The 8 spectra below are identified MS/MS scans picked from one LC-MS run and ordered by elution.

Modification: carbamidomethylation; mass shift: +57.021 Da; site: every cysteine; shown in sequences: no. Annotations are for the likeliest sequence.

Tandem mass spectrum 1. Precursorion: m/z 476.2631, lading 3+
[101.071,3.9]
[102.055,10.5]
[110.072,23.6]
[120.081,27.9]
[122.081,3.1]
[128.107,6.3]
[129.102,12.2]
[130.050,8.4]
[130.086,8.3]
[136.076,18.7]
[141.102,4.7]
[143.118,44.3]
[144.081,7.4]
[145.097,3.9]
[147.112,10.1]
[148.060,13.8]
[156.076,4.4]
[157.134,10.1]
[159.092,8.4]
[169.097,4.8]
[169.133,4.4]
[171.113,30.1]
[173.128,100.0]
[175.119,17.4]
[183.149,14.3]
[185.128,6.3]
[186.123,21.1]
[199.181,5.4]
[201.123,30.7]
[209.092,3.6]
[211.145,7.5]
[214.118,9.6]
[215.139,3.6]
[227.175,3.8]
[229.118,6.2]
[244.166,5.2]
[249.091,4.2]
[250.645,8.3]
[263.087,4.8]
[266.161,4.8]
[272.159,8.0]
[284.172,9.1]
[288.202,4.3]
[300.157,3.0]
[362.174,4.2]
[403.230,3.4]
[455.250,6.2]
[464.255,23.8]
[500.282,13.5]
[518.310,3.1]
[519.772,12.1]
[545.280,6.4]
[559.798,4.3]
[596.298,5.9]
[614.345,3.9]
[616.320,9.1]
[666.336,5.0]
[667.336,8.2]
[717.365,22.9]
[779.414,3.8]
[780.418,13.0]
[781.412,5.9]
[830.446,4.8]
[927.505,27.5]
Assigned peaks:
* 102.055 = imm E
* 110.072 = imm H
* 120.081 = imm F
* 129.102 = y1-H2O
* 130.086 = y1-NH3
* 143.118 = internal AV-CO
* 147.112 = y1
* 157.134 = internal LA-CO
* 171.113 = internal AV
* 173.128 = a2
* 183.149 = internal PL-CO
* 185.128 = internal LA
* 201.123 = b2
* 211.145 = internal PL
* 215.139 = internal LT
* 229.118 = internal VE
* 244.166 = a3
* 266.161 = y2-H2O
* 272.159 = b3
* 284.172 = y2
* 300.157 = internal AVE
* 455.250 = y8-H2O++
* 464.255 = y8++
* 519.772 = y9-H2O++
* 545.280 = y4
* 616.320 = y5
* 717.365 = y6
* 830.446 = y7
* 927.505 = y8
Possible identities:
1. SLAVEPLTANFHK | firm
Backbone bonds with an ion: 9 of 12; Neutral mass: 1425.767 Da; Order not fixed by the main ion series: S1-L2, V4-E5, N10-F11

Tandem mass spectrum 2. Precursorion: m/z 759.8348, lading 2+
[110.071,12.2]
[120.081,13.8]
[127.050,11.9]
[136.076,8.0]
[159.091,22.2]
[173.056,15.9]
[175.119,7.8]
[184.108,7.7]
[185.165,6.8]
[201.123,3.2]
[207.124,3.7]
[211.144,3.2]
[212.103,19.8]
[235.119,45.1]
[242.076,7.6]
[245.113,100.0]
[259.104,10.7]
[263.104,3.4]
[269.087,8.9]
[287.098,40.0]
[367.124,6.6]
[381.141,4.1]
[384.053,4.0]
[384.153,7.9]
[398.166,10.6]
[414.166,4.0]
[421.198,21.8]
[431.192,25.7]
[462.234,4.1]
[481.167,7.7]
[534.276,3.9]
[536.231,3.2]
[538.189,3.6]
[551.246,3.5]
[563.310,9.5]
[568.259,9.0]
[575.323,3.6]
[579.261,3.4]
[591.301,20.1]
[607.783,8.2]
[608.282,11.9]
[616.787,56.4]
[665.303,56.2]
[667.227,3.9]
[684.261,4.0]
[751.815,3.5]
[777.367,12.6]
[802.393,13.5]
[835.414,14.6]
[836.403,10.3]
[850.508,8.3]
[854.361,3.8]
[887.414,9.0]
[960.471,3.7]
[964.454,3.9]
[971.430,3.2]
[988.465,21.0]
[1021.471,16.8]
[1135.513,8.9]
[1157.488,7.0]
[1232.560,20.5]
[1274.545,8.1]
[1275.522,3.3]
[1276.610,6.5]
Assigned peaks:
* 110.071 = imm H
* 159.091 = imm W
* 173.056 = b2
* 184.108 = internal NP-CO
* 207.124 = internal PH-CO
* 211.144 = internal LP
* 212.103 = internal NP
* 235.119 = internal PH
* 245.113 = y2
* 259.104 = a3
* 269.087 = b3-H2O
* 287.098 = b3
* 367.124 = b4-NH3
* 384.153 = b4
* 398.166 = internal PNGE
* 421.198 = internal PHW
* 431.192 = y3
* 481.167 = b5-NH3
* 536.231 = b11-NH3++
* 538.189 = b6-NH3
* 568.259 = y4
* 607.783 = y11-H2O++
* 608.282 = y11-NH3++
* 616.787 = y11++
* 665.303 = y5
* 667.227 = b7-NH3
* 684.261 = b7
* 835.414 = y7
* 854.361 = b9
* 964.454 = y8
* 1021.471 = y9
* 1135.513 = y10
* 1232.560 = y11
* 1274.545 = b12
Possible identities:
1. N[Deamidated]GNPNGEGLPHWPE | firm
Backbone bonds with an ion: 10 of 13; Neutral mass: 1517.655 Da; Order not fixed by the main ion series: N1-G2, G8-L9, P13-E14

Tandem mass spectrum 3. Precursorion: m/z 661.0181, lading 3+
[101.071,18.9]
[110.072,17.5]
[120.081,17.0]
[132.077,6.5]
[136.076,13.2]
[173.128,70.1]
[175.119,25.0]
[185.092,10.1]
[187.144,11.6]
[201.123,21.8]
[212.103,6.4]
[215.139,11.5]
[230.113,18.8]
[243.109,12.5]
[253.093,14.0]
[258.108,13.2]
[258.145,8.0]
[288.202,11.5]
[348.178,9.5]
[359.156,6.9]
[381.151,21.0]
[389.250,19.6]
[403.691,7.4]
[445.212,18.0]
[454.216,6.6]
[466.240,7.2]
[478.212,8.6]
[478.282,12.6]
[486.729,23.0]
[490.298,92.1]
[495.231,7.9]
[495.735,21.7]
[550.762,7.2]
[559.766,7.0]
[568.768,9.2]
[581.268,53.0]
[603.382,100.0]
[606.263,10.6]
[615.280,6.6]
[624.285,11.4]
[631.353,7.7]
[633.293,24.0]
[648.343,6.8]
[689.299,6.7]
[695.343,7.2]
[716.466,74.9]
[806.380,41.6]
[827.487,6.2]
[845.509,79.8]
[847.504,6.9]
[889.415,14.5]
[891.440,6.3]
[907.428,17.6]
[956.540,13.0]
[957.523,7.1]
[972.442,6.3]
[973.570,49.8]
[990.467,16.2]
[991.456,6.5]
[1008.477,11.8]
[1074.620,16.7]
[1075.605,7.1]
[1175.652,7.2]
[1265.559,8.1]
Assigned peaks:
* 101.071 = imm Q
* 110.072 = imm H
* 173.128 = a2
* 175.119 = y1
* 187.144 = internal LT-CO
* 201.123 = b2
* 212.103 = internal QT-H2O
* 215.139 = internal LT
* 230.113 = internal QT
* 253.093 = internal HD
* 258.108 = internal QE
* 258.145 = b3
* 288.202 = y2
* 359.156 = internal TQE
* 381.151 = internal GAHD
* 389.250 = y3
* 403.691 = b8++
* 445.212 = b9-H2O++
* 454.216 = b9++
* 466.240 = b5
* 478.282 = y8-H2O++
* 490.298 = y4
* 495.735 = b10-H2O++
* 559.766 = b11-H2O++
* 568.768 = b11++
* 581.268 = b6
* 603.382 = y5
* 624.285 = b12-H2O++
* 633.293 = b12++
* 716.466 = y6
* 806.380 = b8
* 845.509 = y7
* 889.415 = b9-H2O
* 907.428 = b9
* 956.540 = y8-NH3
* 973.570 = y8
* 990.467 = b10-H2O
* 991.456 = b10-NH3
* 1008.477 = b10
* 1074.620 = y9
* 1175.652 = y10
* 1265.559 = b12
Possible identities:
1. SLGAHDPQTTQELLTTLR | firm
Backbone bonds with an ion: 14 of 17; Neutral mass: 1980.032 Da; Order not fixed by the main ion series: S1-L2, A4-H5, P7-Q8

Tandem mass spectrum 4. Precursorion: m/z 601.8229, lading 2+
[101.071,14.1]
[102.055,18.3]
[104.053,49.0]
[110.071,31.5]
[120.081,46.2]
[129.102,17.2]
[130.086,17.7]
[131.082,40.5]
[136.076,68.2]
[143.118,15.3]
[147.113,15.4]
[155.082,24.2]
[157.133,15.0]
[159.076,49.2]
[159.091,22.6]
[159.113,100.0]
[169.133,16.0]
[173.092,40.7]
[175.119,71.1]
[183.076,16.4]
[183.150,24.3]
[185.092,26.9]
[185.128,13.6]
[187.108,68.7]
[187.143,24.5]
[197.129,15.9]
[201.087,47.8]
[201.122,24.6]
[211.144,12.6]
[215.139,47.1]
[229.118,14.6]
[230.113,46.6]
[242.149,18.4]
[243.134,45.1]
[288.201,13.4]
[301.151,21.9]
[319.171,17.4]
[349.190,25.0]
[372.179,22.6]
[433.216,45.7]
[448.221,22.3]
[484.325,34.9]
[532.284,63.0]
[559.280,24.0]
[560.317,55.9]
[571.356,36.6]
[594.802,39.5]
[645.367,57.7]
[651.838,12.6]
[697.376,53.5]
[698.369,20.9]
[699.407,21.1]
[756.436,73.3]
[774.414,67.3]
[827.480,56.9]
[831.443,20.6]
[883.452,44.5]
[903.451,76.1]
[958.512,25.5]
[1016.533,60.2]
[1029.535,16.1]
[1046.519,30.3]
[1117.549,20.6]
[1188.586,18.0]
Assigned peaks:
* 102.055 = imm E
* 159.113 = a2
* 175.119 = y1
* 187.108 = b2
* 319.171 = y3
* 372.179 = internal LEE
* 433.216 = y4
* 532.284 = y5
* 645.367 = y6
* 774.414 = y7
* 903.451 = y8
* 1016.533 = y9
Possible identities:
1. SVLEELVNSGR | firm
Backbone bonds with an ion: 8 of 10; Neutral mass: 1201.631 Da; Order not fixed by the main ion series: S1-V2, S9-G10
Likely co-fragmented peptide: SAAAVDAGMAMAGQSPVLR (3+), giving b2 159.076, b3 230.113, y2 288.201, b4 301.151, y4 484.325, y5 571.356, y7 756.436, y9 958.512

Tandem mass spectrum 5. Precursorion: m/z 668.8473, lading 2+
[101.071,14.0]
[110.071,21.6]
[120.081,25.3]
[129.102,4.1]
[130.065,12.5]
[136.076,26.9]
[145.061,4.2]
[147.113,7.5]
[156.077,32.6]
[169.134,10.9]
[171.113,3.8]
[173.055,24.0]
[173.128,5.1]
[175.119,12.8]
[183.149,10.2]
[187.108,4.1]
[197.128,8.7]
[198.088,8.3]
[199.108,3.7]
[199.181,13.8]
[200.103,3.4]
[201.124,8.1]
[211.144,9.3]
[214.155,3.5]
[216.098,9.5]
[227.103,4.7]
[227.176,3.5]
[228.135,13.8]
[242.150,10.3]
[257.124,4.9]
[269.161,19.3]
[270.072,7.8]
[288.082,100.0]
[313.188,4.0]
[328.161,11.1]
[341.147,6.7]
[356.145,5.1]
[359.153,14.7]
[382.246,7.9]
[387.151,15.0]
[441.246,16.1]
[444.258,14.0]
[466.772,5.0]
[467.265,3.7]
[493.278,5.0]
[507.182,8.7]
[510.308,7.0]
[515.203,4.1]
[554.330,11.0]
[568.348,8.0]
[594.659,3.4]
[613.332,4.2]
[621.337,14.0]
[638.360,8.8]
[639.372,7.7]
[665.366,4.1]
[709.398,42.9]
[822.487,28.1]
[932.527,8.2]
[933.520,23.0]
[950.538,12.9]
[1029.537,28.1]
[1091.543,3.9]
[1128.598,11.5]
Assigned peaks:
* 101.071 = imm Q
* 110.071 = imm H
* 145.061 = a2
* 156.077 = y1
* 173.055 = b2
* 199.181 = internal LL-CO
* 200.103 = internal AQ
* 214.155 = internal QL-CO
* 227.176 = internal LL
* 228.135 = internal VQ
* 242.150 = internal QL
* 257.124 = internal QQ
* 269.161 = y2
* 270.072 = b3-H2O
* 288.082 = b3
* 313.188 = internal QLA
* 328.161 = internal AQQ
* 359.153 = a4
* 382.246 = y3
* 387.151 = b4
* 441.246 = internal QLAQ
* 467.265 = y8-NH3++
* 493.278 = y4-NH3
* 510.308 = y4
* 515.203 = b5
* 621.337 = y5-NH3
* 638.360 = y5
* 709.398 = y6
* 822.487 = y7
* 933.520 = y8-NH3
* 950.538 = y8
Possible identities:
1. DGDVQLAQQLLH | firm
Backbone bonds with an ion: 10 of 11; Neutral mass: 1335.680 Da; Order not fixed by the main ion series: D1-G2

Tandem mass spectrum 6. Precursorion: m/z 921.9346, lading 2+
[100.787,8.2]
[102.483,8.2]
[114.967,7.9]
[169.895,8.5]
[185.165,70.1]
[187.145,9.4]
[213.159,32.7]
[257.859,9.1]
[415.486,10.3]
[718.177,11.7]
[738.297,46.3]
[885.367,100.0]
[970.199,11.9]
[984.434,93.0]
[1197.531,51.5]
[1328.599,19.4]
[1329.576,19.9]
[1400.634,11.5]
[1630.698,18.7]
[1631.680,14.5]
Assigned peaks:
* 185.165 = a2
* 213.159 = b2
* 738.297 = y6
* 885.367 = y7
* 984.434 = y8
* 1630.698 = y15
Possible identities:
1. VLSGSAMNVVFSEDEMK | good
Backbone bonds with an ion: 4 of 16; Neutral mass: 1841.855 Da; Order not fixed by the main ion series: V1-L2, S3-V9, S12-K17

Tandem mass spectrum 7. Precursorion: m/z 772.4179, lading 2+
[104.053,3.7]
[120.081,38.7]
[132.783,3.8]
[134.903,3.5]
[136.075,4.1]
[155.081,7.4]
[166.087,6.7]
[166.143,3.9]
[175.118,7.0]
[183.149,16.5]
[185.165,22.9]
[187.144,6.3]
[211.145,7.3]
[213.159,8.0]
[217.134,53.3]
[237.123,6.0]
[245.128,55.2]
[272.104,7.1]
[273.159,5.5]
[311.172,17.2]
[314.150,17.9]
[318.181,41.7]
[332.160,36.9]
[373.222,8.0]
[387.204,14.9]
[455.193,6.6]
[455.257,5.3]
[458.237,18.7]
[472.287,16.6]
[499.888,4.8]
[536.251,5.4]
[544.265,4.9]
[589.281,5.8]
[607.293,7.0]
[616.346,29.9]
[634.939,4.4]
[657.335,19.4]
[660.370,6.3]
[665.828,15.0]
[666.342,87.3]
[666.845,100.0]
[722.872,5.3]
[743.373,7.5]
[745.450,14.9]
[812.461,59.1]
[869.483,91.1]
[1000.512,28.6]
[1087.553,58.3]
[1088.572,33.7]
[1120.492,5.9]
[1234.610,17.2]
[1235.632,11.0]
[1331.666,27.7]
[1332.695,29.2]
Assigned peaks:
* 104.053 = imm M
* 120.081 = imm F
* 155.081 = internal GP
* 175.118 = y1
* 183.149 = internal LP-CO
* 185.165 = a2
* 211.145 = internal LP
* 213.159 = b2
* 217.134 = internal PF-CO
* 245.128 = internal PF
* 311.172 = internal GPVG
* 314.150 = internal PFS-H2O
* 332.160 = internal PFS
* 455.257 = y4-NH3
* 472.287 = y4
* 616.346 = y6
* 666.342 = y13++
* 666.845 = y13++ 13C
* 812.461 = y8
* 869.483 = y9
* 1087.553 = y11
* 1331.666 = y13
Possible identities:
1. VLPFSMGPVGSPLSR | firm
Backbone bonds with an ion: 7 of 14; Neutral mass: 1542.821 Da; Order not fixed by the main ion series: V1-L2, P3-F4, S5-M6, P8-V9, G10-S11, P12-S14

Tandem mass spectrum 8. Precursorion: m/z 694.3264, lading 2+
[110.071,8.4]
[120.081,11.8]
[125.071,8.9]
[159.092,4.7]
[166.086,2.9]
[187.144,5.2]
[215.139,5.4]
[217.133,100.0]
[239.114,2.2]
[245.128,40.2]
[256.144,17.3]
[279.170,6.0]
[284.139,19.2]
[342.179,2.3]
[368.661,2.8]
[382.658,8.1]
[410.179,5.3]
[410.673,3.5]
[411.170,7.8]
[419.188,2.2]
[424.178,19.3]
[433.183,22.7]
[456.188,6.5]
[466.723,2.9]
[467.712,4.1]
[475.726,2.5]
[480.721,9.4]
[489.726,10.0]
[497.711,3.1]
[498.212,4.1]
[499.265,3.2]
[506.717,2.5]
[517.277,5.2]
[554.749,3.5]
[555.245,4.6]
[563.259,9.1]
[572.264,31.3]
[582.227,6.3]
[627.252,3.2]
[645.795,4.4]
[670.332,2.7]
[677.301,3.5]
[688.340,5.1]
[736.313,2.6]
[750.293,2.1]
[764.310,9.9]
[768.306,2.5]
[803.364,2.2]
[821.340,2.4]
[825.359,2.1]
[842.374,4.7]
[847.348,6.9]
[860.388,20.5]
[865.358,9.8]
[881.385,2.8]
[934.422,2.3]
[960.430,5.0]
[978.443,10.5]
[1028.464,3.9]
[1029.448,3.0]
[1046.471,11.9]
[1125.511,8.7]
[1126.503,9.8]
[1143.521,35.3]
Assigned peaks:
* 110.071 = imm H
* 120.081 = imm F
* 159.092 = imm W
* 166.086 = y1
* 187.144 = internal TL-CO
* 215.139 = internal TL
* 217.133 = a2
* 239.114 = internal HT
* 245.128 = b2
* 256.144 = internal PW-CO
* 279.170 = y2
* 284.139 = internal PW
* 342.179 = b3
* 410.179 = internal GNHT
* 456.188 = internal PWGD
* 499.265 = y4-H2O
* 517.277 = y4
* 555.245 = b10++
* 563.259 = y10-H2O++
* 572.264 = y10++
* 627.252 = internal PWGDGN
* 645.795 = y11++
* 670.332 = y6-H2O
* 688.340 = y6
* 803.364 = y7
* 842.374 = y8-H2O
* 860.388 = y8
* 1028.464 = y9-H2O
* 1029.448 = y9-NH3
* 1046.471 = y9
* 1125.511 = y10-H2O
* 1126.503 = y10-NH3
* 1143.521 = y10
Possible identities:
1. PFPWGDGNHTLF | firm
Backbone bonds with an ion: 9 of 11; Neutral mass: 1386.638 Da; Order not fixed by the main ion series: G7-N8, H9-T10

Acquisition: Sample source (organism): Homo sapiens. Experimental condition: method: Q Exactive, LC-MS/MS. Fragmentation mode: HCD.